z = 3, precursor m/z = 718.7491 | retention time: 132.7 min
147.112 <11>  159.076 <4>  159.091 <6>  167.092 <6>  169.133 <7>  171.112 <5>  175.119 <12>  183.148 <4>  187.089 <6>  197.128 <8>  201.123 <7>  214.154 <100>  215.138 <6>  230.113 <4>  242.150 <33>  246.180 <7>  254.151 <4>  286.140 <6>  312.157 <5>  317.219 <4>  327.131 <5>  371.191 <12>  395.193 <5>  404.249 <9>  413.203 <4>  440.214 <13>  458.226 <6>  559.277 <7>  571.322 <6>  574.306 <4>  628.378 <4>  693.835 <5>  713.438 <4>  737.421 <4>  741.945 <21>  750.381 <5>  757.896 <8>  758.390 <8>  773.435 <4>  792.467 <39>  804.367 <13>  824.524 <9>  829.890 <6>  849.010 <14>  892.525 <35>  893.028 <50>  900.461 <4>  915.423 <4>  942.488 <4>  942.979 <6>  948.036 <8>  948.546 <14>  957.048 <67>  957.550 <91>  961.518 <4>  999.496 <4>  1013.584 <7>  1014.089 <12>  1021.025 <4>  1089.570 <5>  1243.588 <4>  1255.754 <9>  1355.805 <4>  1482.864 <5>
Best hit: [+57.0215]-ALESLTGAVFQRPPLISAVK (80%); or none of these (20%)
Neutral mass: 2153.225 Da
Peaks accounted for: y1 147.112 | int(TG) 159.076 | int(AV) 171.112 | int(LT-H2O) 197.128 | int(SL) 201.123 | a2 214.154 | int(LT) 215.138 | int(TGA) 230.113 | b2 242.150 | y2 246.180 | y3 317.219 | b3 371.191 | y4 404.249 | b4-H2O 440.214 | b4 458.226 | y11^2 628.378 | y13^2 713.438 | y14^2 741.945 | y15^2 792.467 | y8 824.524 | y16^2 849.010 | y17^2 892.525 | y17^2 13C 893.028 | y18-H2O^2 948.036 | y18-NH3^2 948.546 | y18^2 957.048 | y18^2 13C 957.550 | y19^2 1013.584 | y19^2 13C 1014.089 | y11 1255.754 | y14 1482.864

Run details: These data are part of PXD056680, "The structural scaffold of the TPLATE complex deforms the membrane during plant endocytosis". The sample was obtained from Arabidopsis thaliana. The enzyme used for digestion was trypsin.